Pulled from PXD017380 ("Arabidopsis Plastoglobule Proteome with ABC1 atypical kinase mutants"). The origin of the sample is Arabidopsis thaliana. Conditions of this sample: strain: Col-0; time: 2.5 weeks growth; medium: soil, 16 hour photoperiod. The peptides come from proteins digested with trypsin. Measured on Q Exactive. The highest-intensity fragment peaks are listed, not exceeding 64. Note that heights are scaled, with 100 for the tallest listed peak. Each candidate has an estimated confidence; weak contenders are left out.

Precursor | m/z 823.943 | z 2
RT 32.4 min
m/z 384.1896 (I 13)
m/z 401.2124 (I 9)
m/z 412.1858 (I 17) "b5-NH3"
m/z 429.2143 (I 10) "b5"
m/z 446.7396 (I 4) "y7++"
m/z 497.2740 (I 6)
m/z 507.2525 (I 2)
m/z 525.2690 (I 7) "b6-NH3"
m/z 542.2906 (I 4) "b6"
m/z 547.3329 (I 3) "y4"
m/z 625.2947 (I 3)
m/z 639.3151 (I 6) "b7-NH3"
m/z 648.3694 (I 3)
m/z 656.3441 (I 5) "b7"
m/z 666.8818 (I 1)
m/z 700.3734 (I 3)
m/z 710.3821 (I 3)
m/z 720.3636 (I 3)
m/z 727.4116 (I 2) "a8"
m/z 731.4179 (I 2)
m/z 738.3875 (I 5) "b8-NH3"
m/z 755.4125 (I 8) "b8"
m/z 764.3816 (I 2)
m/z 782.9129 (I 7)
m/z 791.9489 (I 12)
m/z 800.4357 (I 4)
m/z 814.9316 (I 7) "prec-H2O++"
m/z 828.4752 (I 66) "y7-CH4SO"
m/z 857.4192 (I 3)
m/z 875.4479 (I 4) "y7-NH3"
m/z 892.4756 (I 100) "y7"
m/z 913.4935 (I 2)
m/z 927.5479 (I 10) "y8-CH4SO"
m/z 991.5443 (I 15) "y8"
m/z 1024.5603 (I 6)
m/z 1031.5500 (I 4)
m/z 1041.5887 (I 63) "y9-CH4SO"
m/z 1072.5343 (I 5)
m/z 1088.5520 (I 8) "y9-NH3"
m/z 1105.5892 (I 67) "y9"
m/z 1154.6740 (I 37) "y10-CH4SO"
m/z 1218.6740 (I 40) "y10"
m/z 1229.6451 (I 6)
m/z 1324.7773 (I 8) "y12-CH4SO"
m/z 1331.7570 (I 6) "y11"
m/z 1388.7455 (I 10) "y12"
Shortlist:
1. NGSGLINVPM[Oxidation]TFRPK (99%)
Modified residues: oxidation on M10
Calculated mass: 1645.8610 Da
Observed mass: 1645.871 Da